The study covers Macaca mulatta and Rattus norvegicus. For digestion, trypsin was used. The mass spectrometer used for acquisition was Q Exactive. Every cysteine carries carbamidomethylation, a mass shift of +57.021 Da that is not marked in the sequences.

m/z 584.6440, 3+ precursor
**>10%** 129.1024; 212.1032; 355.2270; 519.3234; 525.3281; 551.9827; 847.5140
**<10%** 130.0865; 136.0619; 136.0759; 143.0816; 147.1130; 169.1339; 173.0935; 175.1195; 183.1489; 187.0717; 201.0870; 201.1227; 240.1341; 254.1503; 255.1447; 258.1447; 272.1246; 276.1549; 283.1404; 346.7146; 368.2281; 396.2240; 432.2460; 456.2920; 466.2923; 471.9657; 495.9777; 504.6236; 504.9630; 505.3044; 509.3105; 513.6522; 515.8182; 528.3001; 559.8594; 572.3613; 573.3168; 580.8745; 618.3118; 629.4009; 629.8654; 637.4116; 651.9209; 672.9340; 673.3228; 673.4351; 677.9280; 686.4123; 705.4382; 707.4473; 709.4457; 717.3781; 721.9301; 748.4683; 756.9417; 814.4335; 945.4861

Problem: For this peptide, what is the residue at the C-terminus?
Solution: The residue is arginine (R).

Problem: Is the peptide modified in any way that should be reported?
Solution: Yes. Present: phosphorylation on S3 and phosphorylation on S9.

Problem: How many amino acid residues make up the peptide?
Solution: Its length is 15 residues.

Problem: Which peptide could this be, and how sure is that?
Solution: {"AAS[Phospho]ALLLRS[Phospho]PRLPAR": "high, 99%"}

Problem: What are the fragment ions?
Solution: y1 175.12 | y4 456.29 | y6 709.45 | y6++ 355.23 | y9++ 573.32 | y10++ 629.87 | y11++ 686.41 | y12++ 721.93 | b2 143.08 | y6-NH3++ 346.71 | y10-H3PO4++ 580.87 | y11-H3PO4++ 637.41 | y12-H3PO4++ 672.93 | b3-H3PO4 212.10 | b4-H3PO4 283.14 | b5-H3PO4 396.22 | b6-H3PO4 509.31 | b9-H3PO4 945.49 | parent-H3PO4+++ 551.98 | y12-H3PO4++ iso1 673.44

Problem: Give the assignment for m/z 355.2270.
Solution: The signal at m/z 355.2270 is annotated y6++: the last 6 residues (PRLPAR), charge 2+.

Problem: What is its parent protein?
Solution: Iron-sulfur cluster assembly enzyme ISCU (ISCU, A0A1D5RCM1, Macaca mulatta), residues 12 to 26 (other genes whose proteins hold it: 3).